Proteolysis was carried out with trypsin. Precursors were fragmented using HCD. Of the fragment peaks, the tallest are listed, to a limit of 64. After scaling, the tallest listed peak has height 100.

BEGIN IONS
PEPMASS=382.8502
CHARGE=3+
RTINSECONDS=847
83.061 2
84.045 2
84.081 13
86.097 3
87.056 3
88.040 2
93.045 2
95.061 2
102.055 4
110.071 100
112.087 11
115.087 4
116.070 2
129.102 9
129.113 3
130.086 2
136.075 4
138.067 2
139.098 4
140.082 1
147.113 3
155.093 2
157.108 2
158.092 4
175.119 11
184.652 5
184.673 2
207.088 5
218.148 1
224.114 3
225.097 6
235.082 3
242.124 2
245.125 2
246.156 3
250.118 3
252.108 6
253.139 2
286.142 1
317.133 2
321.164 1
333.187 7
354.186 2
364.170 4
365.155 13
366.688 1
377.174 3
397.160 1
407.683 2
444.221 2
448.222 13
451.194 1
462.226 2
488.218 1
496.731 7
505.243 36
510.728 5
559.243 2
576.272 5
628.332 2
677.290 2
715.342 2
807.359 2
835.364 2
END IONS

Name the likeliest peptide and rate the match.
HNYRNESAR (99%)

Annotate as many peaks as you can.
y1 (175.119); y2 (246.156); y3 (333.187); y4 (462.226); y5 (576.272); y6 2+ (366.688); y7 2+ (448.222); y8 2+ (505.243); b2 (252.108); b4 2+ (286.142); b6 2+ (407.683); b7 2+ (451.194); y1-H2O (157.108); y1-NH3 (158.092); y4-H2O (444.221); y5-NH3 (559.243); y6-NH3 (715.342); y8-NH3 2+ (496.731); b2-NH3 (235.082); b3-H2O (397.160); a2 (224.114); p-NH3 3+ (377.174); imm(E-H2O) (84.045); imm(N) (87.056); imm(E) (102.055); imm(H) (110.071); imm(R-NH3) (112.087); imm(R) (129.113); imm(Y) (136.075)

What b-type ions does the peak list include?
b2, b4, b6 and b7.